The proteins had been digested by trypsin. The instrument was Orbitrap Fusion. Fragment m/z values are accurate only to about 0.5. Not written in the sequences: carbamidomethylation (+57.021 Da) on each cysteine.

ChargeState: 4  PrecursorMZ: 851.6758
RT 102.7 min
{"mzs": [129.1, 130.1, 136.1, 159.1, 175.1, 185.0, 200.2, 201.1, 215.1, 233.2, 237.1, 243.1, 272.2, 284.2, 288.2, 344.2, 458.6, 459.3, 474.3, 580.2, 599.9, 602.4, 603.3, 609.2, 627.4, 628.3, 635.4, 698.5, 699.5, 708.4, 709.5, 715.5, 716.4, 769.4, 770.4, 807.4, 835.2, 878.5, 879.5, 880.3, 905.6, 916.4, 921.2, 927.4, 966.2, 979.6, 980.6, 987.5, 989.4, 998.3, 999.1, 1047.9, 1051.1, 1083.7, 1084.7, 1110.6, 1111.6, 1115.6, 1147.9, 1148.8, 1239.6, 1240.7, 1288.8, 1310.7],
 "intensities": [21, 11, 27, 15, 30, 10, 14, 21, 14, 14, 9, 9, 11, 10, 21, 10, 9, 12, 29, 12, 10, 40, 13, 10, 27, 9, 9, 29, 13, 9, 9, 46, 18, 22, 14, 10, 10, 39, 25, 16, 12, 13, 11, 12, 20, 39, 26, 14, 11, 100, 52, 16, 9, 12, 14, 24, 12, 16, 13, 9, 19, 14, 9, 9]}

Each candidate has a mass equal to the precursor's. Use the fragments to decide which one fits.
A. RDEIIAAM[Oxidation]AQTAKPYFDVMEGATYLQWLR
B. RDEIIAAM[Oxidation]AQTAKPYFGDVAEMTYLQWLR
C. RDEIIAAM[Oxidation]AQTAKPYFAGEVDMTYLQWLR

Answer B: RDEIIAAM[Oxidation]AQTAKPYFGDVAEMTYLQWLR. b and y ions matched in the spectrum: 23 for A, 26 for B and 23 for C.

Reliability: 0.99
Fragment matches:
129.1  a1
136.1  immonium Y
159.1  immonium W
175.1  y1
201.1  b3^2
272.2  b2
288.2  y2
474.3  y3
602.4  y4
603.3  y4 13C
627.4  b5
628.3  b5 13C
698.5  b6
699.5  b6 13C
708.4  b13^2
715.5  y5
716.4  y5 13C
769.4  b7
770.4  b7 13C
878.5  y6
879.5  y6 13C
916.4  b8
979.6  y7
980.6  y7 13C
987.5  b9
998.3  b18^2
1047.9  b19^2
1110.6  y8
1111.6  y8 13C
1115.6  b10
1147.9  b21^2
1239.6  y9
1240.7  y9 13C
1310.7  y10